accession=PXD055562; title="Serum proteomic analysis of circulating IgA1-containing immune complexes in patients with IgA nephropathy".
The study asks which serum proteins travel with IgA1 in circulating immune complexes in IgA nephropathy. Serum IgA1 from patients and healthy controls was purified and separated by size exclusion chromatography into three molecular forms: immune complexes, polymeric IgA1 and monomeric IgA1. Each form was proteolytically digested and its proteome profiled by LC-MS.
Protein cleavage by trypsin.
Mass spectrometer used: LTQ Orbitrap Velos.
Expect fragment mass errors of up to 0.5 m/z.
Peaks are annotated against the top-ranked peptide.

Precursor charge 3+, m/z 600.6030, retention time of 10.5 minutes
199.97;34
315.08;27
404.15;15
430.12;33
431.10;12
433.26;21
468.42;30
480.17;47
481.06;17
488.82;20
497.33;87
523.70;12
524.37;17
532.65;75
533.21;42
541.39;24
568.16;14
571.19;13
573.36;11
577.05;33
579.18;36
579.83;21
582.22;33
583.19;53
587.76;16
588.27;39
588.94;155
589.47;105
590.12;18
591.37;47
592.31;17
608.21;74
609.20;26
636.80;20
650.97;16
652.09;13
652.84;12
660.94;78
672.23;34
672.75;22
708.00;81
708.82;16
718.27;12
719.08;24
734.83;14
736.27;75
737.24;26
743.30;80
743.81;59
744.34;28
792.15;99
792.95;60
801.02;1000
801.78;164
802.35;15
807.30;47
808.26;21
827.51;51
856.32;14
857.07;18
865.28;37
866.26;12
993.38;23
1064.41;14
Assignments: {"480.17": "y4", "608.21": "y5", "807.30": "y7", "636.80": "y11++", "672.23": "y12++", "708.00": "y13++", "743.30": "y14++", "801.02": "y15++", "199.97": "b2", "315.08": "b3", "865.28": "b9", "433.26": "b9++", "993.38": "b10", "497.33": "b10++", "660.94": "b13++", "827.51": "b16++", "481.06": "y4 M+1", "609.20": "y5 M+1", "808.26": "y7 M+1", "866.26": "b9 M+1"}
Candidate: AQDAAAHAEQAQQDM(ox)AK
How sure: very high, 99%
Modified residues: oxidation on M15; Elemental formula: C71H114N24O29S; Precursor error: -1.8 ppm; Bond coverage: 10 of 16; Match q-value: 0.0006; Order not shown by the fragments: A1-Q2, H7-E9, A11-Q12, D14-A16